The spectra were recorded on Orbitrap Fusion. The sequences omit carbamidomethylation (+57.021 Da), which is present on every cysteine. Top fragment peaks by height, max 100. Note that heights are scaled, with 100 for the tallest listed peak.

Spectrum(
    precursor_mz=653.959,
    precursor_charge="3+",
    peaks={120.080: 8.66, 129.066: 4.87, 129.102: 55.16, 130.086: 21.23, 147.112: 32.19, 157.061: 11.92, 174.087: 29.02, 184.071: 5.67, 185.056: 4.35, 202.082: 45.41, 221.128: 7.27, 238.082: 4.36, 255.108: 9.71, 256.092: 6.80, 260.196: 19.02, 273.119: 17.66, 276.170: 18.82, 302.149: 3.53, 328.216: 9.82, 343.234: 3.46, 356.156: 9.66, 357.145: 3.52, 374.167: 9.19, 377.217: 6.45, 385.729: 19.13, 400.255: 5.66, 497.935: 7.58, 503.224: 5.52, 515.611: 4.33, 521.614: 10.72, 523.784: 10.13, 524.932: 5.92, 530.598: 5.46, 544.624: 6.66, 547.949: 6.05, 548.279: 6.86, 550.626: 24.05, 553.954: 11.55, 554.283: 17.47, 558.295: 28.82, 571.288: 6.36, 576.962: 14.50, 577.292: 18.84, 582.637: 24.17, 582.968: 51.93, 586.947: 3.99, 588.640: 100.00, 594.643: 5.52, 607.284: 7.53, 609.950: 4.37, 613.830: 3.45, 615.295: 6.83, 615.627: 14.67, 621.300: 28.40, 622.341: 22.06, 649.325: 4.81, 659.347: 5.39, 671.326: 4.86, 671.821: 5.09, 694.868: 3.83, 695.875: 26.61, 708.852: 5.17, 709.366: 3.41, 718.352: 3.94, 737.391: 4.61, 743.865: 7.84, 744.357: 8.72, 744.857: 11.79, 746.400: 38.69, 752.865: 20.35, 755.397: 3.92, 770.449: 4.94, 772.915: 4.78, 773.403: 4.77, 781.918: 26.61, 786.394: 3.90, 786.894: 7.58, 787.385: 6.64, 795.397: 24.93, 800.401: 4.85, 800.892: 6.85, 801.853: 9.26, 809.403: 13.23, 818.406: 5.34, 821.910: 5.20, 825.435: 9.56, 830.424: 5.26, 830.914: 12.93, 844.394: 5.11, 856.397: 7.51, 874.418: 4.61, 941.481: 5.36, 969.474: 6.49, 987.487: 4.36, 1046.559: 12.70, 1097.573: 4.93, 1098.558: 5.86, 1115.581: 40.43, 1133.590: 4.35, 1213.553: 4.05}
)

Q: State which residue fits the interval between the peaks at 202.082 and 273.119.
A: The spacing of 71.037 matches alanine (A), whose residue mass is 71.037.

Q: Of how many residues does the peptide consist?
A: 16 residues long.

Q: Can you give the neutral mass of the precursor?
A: Neutral mass = 3 × (m/z − 1.00728) = 1958.855 Da.

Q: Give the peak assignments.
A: {"Imm-F": 120.080, "y1-H2O": 129.102, "y1-NH3": 130.086, "y1": 147.112, "a2": 174.087, "b2-H2O": 184.071, "b2-NH3": 185.056, "b2": 202.082, "b3-H2O": 255.108, "b3-NH3": 256.092, "y2": 260.196, "b3": 273.119, "y6-H3PO4^2+": 328.216, "y3-H3PO4": 343.234, "b4-H2O": 356.156, "b4": 374.167, "internal TFK": 377.217, "y7-H3PO4^2+": 385.729, "y4-H3PO4": 400.255, "b5-H2O": 503.224, "y9-H3PO4^2+": 523.784, "y10-H3PO4^2+": 607.284, "p-H3PO4^3+": 621.300, "b6": 649.325, "y11-H3PO4^2+": 671.326, "y11-H3PO4^2+ isotope": 671.821, "b7-H3PO4": 718.352, "y7-H3PO4": 770.449, "b14-H3PO4^2+": 801.853, "y14-H3PO4^2+": 830.914, "y15-H3PO4^2+": 874.418, "y9-H3PO4": 1046.559, "y10-H3PO4": 1213.553}

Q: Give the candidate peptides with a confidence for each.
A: NSATFKS[+79.9663]FEDRVGT[+79.9663]IK, probability 99%

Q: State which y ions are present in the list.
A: y1 and y2.

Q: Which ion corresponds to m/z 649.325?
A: The ion b6 gives the peak at m/z 649.325; it corresponds to the first 6 residues (NSATFK), charge 1+.

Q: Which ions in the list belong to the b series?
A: b2, b3, b4 and b6.

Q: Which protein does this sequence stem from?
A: Tumor protein D54 (TPD52L2, O43399), residues 160 to 175.